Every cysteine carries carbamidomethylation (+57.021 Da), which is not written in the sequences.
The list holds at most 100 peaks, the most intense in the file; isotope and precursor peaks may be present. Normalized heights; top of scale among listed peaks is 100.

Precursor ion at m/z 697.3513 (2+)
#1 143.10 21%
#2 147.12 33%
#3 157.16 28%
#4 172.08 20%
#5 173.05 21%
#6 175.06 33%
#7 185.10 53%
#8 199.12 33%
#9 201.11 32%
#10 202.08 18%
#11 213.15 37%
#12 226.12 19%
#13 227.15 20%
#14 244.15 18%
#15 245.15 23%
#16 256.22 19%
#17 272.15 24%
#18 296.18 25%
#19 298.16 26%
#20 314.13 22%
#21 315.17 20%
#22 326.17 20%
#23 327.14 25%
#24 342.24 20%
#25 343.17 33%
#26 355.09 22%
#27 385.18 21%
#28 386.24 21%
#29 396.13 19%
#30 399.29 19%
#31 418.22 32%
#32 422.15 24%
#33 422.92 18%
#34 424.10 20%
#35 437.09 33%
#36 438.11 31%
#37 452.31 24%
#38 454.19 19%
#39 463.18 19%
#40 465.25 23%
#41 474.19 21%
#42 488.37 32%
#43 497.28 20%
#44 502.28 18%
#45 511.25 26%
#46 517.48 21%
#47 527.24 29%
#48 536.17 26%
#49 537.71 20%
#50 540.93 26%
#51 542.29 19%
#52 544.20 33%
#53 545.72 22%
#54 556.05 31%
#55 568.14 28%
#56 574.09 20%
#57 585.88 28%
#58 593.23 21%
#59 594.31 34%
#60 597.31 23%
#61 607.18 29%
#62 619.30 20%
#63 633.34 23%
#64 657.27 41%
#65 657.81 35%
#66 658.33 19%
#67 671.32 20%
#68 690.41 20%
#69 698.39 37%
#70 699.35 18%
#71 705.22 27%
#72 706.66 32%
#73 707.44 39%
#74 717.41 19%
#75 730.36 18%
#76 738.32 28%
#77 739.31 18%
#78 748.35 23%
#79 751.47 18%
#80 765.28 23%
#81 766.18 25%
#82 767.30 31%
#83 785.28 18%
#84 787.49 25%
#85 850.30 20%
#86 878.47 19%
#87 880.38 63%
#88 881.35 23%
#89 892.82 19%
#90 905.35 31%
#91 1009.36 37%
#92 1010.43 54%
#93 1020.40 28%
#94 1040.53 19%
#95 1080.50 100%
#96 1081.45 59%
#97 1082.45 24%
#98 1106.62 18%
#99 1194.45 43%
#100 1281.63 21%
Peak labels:
173.05  a2
175.06  y1
201.11  b2
296.18  b3-H2O
314.13  b3
327.14  y3-H2O
385.18  b4
474.19  y4
540.93  y9++
597.31  y10++
748.35  y6-H2O
880.38  y7
881.35  y7 M+1
1009.36  y8
1080.50  y9
1081.45  y9 M+1
First choice: ISIAENYEELGR (confidence 90%)
Elemental formula: C60H96N16O22
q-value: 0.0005
Source protein: TPR repeat (Tery_1403, Q115X2)
Location: 312-323
Protein's organism: Trichodesmium erythraeum
Observed mass: 1392.688 Da

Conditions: Sampled organism(s): Trichodesmium erythraeum IMS101. Cleaved with trypsin. MS instrument: Orbitrap Fusion. Fragment masses are of low resolution, good to about 0.5 m/z.